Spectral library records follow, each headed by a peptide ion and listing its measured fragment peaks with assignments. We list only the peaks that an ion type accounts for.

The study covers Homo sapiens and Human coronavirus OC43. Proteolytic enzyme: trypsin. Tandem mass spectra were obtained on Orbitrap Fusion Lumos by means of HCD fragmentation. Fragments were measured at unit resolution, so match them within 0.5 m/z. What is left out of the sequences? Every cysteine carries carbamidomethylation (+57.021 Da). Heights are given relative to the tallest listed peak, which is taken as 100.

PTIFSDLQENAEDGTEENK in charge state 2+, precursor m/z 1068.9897
171.05 30 a2
181.10 67 b2-H2O
199.16 100 b2
261.12 50 y2
294.22 82 b3-H2O
312.21 67 b3
373.22 28 y3-NH3
390.20 22 y3
431.23 43 a4
459.21 37 b4
519.26 24 y4
643.20 41 b6-H2O
661.24 55 b6
677.24 86 y6
678.22 46 y6 iso1
775.25 26 y7-NH3
792.27 54 y7
793.28 34 y7 iso1
921.29 41 y8
922.33 22 y8 iso1
992.26 27 y9
1106.29 42 y10
1117.43 78 a10
1217.37 25 y11-H2O
1218.47 28 y11-NH3
1235.45 56 y11
1346.57 42 y12-NH3
1347.68 39 y12-NH3 iso1
1363.62 32 y12
1476.72 22 y13
1678.73 39 y15
1825.74 26 y16
Estimated probability: 0.90